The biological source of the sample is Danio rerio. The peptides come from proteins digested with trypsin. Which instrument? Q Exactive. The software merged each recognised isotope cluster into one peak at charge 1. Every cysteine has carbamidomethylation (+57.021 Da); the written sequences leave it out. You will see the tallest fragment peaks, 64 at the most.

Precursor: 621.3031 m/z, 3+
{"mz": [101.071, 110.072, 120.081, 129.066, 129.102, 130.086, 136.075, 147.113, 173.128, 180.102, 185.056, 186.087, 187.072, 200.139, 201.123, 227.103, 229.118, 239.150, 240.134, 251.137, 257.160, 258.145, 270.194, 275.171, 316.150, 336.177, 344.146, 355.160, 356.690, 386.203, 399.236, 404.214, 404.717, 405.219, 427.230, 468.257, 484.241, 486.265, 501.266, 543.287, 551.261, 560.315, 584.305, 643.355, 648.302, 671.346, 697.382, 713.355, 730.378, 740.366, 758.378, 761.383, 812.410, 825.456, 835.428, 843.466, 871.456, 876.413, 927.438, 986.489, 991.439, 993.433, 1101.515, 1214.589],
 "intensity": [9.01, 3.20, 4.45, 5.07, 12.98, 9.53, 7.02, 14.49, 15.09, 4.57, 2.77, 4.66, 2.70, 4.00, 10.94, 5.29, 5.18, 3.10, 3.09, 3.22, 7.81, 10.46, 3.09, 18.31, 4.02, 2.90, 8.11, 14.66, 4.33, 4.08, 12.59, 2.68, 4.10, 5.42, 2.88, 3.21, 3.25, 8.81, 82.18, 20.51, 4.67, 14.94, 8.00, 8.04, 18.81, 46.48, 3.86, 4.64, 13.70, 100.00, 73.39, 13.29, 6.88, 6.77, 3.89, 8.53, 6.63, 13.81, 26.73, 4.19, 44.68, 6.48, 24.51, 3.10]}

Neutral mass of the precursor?
Neutral mass = 3 × (m/z − 1.00728) = 1860.887 Da.

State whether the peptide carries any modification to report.
Yes. To be listed: oxidation on M12.

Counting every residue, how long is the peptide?
The peptide has 16 residues.

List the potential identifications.
RLESGQSIDDLM(ox)PEQK, probability 99%

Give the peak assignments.
101.071 imm(Q), 129.102 y1-H2O, 130.086 y1-NH3, 147.113 y1, 173.128 SI-CO internal, 186.087 GQ internal, 201.123 SI internal, 227.103 PE internal, 229.118 ID internal, 251.137 y4^2, 257.160 y2-H2O, 258.145 y2-NH3, 270.194 b2, 275.171 y2, 316.150 SID internal, 336.177 b6^2, 344.146 IDD internal, 355.160 PEQ internal, 386.203 y3-H2O, 399.236 b3, 404.214 y3, 427.230 b8-H2O^2, 468.257 b4-H2O, 484.241 y4-NH3, 486.265 b4, 501.266 y4, 543.287 b5, 551.261 b10^2, 584.305 y5-CH4SO, 643.355 a6, 648.302 y5, 671.346 b6, 697.382 y6-CH4SO, 730.378 a7, 740.366 b7-H2O, 758.378 b7, 761.383 y6, 812.410 y7-CH4SO, 843.466 a8, 871.456 b8, 876.413 y7, 927.438 y8-CH4SO, 986.489 b9, 991.439 y8, 1101.515 b10, 1214.589 b11

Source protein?
creatine kinase (ckbb, Q8AY63), residues 366 to 381.